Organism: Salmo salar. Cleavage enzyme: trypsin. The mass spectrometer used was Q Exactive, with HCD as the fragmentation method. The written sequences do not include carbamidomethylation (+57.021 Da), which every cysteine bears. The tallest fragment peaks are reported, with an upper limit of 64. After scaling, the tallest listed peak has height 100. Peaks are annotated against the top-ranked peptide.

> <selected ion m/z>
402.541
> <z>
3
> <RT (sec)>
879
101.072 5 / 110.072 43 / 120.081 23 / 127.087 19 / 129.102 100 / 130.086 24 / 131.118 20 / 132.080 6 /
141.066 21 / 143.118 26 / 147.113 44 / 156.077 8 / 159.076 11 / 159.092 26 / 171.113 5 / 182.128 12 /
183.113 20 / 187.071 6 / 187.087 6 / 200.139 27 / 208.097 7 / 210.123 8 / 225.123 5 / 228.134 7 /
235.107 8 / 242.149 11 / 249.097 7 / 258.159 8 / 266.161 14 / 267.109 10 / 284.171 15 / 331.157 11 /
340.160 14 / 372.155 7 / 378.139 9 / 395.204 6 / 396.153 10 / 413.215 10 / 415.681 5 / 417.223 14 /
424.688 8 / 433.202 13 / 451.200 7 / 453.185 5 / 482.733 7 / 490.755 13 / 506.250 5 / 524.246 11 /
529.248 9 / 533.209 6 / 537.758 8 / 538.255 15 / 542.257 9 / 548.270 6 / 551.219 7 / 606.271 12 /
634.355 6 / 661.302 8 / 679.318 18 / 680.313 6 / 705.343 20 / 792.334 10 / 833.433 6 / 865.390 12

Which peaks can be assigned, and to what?
ion	m/z
y(1)	147.113
y(2)	284.171
y(3)	413.215
y(4)	542.257
y(5)	679.318
y(5) 2+	340.160
y(6)	865.390
y(6) 2+	433.202
y(7) 2+	482.733
b(2)	242.149
y(1)-H2O	129.102
y(1)-NH3	130.086
y(2)-H2O	266.161
y(3)-H2O	395.204
y(4)-H2O	524.246
y(5)-H2O	661.302
y(5)-H2O 2+	331.157
y(6)-NH3 2+	424.688
y(8)-H2O 2+	537.758
y(8)-NH3 2+	538.255
b(2)-NH3	225.123
internal HEE-H2O	378.139
internal HEE	396.153
internal WHE	453.185
internal HEEH	533.209
imm. Q	101.072
imm. H	110.072
imm. W	159.092

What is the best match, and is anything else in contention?
IQVWHEEHK (99%)

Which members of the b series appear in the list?
b2.